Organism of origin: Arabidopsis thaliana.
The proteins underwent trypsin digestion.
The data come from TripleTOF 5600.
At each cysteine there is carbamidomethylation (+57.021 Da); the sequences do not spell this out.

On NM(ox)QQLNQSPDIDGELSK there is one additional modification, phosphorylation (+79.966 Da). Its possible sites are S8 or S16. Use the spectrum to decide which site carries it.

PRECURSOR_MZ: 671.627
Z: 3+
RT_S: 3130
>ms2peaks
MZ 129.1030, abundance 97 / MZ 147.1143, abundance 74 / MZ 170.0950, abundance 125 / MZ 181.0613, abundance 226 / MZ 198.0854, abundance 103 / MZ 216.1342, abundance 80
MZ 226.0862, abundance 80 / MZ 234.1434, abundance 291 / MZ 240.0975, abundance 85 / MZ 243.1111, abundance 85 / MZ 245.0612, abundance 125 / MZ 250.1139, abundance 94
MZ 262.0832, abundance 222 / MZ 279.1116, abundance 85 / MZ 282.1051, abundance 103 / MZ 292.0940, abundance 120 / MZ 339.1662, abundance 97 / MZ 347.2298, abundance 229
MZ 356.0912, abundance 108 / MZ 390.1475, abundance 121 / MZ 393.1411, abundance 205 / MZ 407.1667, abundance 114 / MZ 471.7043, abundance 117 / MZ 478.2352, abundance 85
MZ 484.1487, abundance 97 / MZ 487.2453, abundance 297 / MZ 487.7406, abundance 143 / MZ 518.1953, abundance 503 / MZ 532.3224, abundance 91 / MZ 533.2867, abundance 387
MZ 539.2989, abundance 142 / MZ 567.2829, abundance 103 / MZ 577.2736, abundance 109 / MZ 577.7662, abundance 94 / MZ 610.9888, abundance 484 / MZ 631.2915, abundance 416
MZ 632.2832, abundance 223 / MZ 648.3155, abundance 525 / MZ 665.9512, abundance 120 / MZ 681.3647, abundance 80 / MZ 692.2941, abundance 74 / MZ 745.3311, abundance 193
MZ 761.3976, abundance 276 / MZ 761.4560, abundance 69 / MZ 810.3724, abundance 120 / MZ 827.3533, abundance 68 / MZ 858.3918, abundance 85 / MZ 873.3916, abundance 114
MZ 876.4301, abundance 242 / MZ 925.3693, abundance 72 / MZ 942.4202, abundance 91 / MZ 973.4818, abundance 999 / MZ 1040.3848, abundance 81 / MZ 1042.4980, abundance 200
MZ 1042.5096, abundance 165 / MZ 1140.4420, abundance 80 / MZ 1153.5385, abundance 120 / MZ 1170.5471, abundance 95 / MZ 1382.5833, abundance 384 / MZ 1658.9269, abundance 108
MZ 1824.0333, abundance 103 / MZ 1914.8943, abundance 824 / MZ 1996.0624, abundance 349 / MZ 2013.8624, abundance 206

Site = S8; peptide = NM(ox)QQLNQS(ph)PDIDGELSK. S8 fits y5 at 533.2867, y6 at 648.3155 and y9 at 973.4818; the alternative, S16, fails to.

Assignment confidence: 0.99
Marked peaks: 129.1030 y1-H2O; 147.1143 y1; 198.0854 b2-CH4SO; 216.1342 y2-H2O; 234.1434 y2; 245.0612 b2-NH3; 262.0832 b2; 347.2298 y3; 390.1475 b3; 478.2352 y9-H2O++; 487.2453 y9++; 518.1953 b4; 533.2867 y5; 631.2915 b5; 648.3155 y6; 665.9512 p-NH3+++; 745.3311 b6; 761.3976 y7; 873.3916 b7; 876.4301 y8; 942.4202 b8-H3PO4; 973.4818 y9; 1040.3848 b8; 1042.5096 y10-H3PO4; 1170.5471 y11-H3PO4; 1382.5833 y12